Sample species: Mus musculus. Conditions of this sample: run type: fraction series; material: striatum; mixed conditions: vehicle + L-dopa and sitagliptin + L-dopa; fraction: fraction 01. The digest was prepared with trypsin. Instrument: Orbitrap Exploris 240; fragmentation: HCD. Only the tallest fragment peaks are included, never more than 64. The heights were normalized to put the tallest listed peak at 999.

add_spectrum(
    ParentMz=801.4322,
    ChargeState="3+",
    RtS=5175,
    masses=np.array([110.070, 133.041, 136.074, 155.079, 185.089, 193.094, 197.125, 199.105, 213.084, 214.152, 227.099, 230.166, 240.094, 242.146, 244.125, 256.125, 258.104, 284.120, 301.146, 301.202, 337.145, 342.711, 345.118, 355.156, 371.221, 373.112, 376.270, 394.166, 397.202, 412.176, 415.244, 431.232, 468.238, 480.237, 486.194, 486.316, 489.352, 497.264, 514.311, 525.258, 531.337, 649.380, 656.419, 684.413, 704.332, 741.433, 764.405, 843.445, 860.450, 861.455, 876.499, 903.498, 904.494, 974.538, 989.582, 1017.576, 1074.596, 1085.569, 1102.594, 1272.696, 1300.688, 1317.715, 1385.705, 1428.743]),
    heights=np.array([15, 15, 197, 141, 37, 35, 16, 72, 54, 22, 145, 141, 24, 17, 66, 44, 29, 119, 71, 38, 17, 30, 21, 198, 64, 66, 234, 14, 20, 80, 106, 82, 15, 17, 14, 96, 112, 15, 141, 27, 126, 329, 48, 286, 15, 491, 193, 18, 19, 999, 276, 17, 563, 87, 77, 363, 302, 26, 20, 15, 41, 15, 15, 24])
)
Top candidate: (tmt)-ANVK(ac)GYLGPEQLPDC(cam)LK(tmt)
Posterior probability: 90%
Modified residues: a TMT 6/10/11-plex tag on the N-terminus, acetylation on K4, carbamidomethylation on C15 and a TMT 6/10/11-plex tag on K17
Calculated mass: 2401.3081 Da
Mass error: -13.9 ppm
Intensity explained: 92%
Bonds covered: 15 of 16
Taxon: Mus musculus
Order not fixed by the main ion series: P9-E10
Matched peaks:
- 861.455: y(5)
- 904.494: b(6)
- 741.433: b(5)
- 1017.576: b(7)
- 649.380: y(3)
- 1074.596: b(8)
- 684.413: b(4)
- 876.499: a(6)
- 376.270: y(1)
- 355.156: internal PEQ
- 136.074: imm(Y)
- 764.405: y(4)
- 227.099: internal PE
- 230.166: intact tag
- 514.311: b(3)
- 155.079: internal GP
- 284.120: internal GPE
- 489.352: y(2)
- 415.244: b(2)
- 486.316: a(3)
- 974.538: y(6)
- 431.232: y(5)(2+)
- 412.176: internal GPEQ
- 989.582: a(7)
- 199.105: internal PE-CO
- 373.112: internal PDC(cam)
- 371.221: b(5)(2+)
- 213.084: internal PD
- 656.419: a(4)
- 1300.688: b(10)
- 301.202: b(1)
- 185.089: internal PD-CO
- 342.711: b(4)(2+)
- 258.104: internal EQ
- 1085.569: y(7)-NH3
- 240.094: internal EQ-H2O
- 1428.743: b(11)
- 214.152: internal QL-CO
- 397.202: internal LGPE
- 1102.594: y(7)
- 843.445: y(5)-H2O
- 337.145: internal PEQ-H2O
- 242.146: internal QL
- 468.238: internal PEQL
- 1385.705: y(10)
- 1272.696: a(10)
- 133.041: imm(C(cam))
- 486.194: internal LPDC(cam)